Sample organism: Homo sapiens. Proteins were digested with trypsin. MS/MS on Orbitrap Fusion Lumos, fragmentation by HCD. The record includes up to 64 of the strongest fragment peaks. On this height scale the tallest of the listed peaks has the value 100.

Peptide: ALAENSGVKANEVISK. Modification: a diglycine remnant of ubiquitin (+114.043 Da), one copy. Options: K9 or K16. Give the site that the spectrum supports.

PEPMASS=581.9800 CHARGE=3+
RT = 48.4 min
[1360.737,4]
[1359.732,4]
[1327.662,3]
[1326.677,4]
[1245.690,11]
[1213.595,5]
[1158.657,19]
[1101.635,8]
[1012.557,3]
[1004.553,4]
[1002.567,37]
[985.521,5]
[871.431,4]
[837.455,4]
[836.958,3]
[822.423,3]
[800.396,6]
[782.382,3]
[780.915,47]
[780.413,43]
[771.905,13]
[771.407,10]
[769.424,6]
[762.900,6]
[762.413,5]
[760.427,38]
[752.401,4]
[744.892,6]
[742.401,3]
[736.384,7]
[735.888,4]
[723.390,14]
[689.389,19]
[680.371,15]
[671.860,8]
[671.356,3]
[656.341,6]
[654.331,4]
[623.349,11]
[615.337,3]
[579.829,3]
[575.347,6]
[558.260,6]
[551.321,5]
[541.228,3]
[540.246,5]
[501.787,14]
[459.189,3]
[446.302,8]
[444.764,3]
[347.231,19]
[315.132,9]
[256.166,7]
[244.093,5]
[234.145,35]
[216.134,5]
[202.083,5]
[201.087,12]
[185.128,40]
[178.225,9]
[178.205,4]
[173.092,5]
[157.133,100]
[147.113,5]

Site: K9. Peptide: ALAENSGVK(gg)ANEVISK. There is a fit between y2+ at 234.145, y3+ at 347.231 and y7+ at 760.427 and K9, and none between y2+ at 234.145, y3+ at 347.231 and y7+ at 760.427 and K16.

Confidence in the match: 0.99
Fragment assignments: 147.11 -> y1+; 157.13 -> a2+; 173.09 -> int(AE-CO); 185.13 -> b2+; 201.09 -> int(AE); 202.08 -> int(NS); 216.13 -> y2-H2O+; 234.15 -> y2+; 244.09 -> int(EN); 256.17 -> b3+; 315.13 -> int(AEN); 347.23 -> y3+; 446.30 -> y4+; 501.79 -> y8++; 551.32 -> y9++; 575.35 -> y5+; 579.83 -> y10++; 623.35 -> y11++; 671.86 -> y12-NH3++; 680.37 -> y12++; 689.39 -> y6+; 735.89 -> y13-H2O++; 736.38 -> y13-NH3++; 744.89 -> y13++; 760.43 -> y7+; 771.41 -> y14-H2O++; 771.91 -> y14-NH3++; 780.41 -> y14++; 780.92 -> y14++ iso1; 836.96 -> y15++; 837.46 -> y15++ iso1; 1002.57 -> y8+; 1101.64 -> y9+; 1158.66 -> y10+; 1245.69 -> y11+; 1359.73 -> y12+; 1360.74 -> y12+ iso1